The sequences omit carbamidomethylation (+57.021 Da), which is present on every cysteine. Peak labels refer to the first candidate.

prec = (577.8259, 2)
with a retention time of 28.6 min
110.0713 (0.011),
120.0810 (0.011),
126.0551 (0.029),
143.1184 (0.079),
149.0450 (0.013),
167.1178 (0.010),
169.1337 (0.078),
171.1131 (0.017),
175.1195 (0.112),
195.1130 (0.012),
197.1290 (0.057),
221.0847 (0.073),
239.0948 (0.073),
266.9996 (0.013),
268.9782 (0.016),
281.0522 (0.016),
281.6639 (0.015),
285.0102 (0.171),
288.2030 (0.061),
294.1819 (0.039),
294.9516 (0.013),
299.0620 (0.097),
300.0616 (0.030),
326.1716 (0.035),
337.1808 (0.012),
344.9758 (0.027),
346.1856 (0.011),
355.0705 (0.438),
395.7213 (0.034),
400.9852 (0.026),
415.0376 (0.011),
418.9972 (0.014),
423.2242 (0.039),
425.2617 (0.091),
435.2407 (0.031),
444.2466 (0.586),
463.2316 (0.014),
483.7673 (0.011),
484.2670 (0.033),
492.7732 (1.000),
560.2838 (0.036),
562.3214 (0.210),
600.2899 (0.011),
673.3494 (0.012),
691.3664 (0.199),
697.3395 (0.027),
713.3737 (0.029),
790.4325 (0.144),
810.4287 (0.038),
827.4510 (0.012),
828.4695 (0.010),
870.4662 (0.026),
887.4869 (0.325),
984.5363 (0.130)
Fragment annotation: 175.1195 (y_1 +R); 288.2030 (y_2 +L); 425.2617 (y_3 +H); 562.3214 (y_4 +H); 691.3664 (y_5 +E); 346.1856 (y_5++); 790.4325 (y_6 +V); 395.7213 (y_6++); 887.4869 (y_7 +P); 444.2466 (y_7++); 984.5363 (y_8 +P); 492.7732 (y_8++); 171.1131 (b_2 +AV); 673.3494 (y_5-H2O); 337.1808 (y_5-H2O++); 870.4662 (y_7-NH3); 435.2407 (y_7-H2O++); 483.7673 (y_8-H2O++); 143.1184 (a_2); 167.1178 (PP-CO internal); 169.1337 (VP-CO internal); 195.1130 (PP internal); 197.1290 (VP internal); 294.1819 (VPP internal); 326.1716 (PVE internal); 423.2242 (PPVE internal); 463.2316 (PVEH internal); 560.2838 (PPVEH internal); 600.2899 (PVEHH internal); 697.3395 (PPVEHH internal); 713.3737 (PVEHHL internal); 110.0713 (imm. H)
First choice: AVPPVEHHLR
Estimated probability: 99%
Elemental formula: C52H83N17O13
Calculated monoisotopic mass: 1153.6356 Da
Mass error: +1.4 ppm
Explained intensity: 75%
Protein's organism: Homo sapiens
Precursor neutral mass: 1153.637 Da
Order not shown by the fragments: A1-V2

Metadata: The sample comes from Homo sapiens. Fragmentation technique: HCD.